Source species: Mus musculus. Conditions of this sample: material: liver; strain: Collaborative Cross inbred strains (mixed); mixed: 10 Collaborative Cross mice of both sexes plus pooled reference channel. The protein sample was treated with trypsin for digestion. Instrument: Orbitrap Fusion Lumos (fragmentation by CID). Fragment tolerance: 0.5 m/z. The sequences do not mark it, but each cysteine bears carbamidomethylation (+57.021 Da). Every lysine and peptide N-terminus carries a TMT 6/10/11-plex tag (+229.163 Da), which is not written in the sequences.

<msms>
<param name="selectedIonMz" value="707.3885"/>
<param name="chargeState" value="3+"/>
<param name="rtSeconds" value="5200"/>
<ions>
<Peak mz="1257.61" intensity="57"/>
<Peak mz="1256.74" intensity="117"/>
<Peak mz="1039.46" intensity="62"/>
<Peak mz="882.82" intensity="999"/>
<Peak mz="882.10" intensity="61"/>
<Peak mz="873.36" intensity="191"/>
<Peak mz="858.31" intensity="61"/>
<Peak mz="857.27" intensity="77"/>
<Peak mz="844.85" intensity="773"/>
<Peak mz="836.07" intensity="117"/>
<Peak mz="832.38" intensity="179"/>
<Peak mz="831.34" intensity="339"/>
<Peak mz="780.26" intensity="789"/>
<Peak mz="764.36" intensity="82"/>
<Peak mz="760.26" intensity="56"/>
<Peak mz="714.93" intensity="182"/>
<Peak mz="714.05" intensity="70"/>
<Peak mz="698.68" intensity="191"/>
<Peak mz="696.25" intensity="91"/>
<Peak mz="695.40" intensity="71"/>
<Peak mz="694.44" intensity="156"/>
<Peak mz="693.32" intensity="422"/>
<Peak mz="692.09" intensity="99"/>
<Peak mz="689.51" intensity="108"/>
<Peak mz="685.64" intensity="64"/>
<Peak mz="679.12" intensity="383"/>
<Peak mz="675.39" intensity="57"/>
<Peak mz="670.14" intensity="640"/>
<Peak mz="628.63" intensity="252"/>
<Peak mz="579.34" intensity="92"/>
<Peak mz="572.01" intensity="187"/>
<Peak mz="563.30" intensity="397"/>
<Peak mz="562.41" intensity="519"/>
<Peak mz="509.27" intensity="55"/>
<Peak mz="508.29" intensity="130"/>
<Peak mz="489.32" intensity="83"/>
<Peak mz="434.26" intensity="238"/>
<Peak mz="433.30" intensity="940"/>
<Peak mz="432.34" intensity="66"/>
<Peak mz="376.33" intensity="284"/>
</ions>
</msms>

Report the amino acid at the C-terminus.
K, that is, lysine.

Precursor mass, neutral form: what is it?
2119.144 Da; that is (m/z − 1.00728) times 3.

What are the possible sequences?
QCELAPTLLTAMEGK
Probability: 99%

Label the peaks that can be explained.
376.33 -> y1, 433.30 -> y2, 434.26 -> y2 M+1, 562.41 -> y3, 572.01 -> b8 2+, 628.63 -> b9 2+, 670.14 -> b10-H2O 2+, 675.39 -> y4-H2O, 679.12 -> b10 2+, 693.32 -> y4, 694.44 -> y4 M+1, 760.26 -> b4, 764.36 -> y5, 780.26 -> b12 2+, 831.34 -> b5, 832.38 -> b5 M+1, 844.85 -> b13 2+, 882.10 -> y14 2+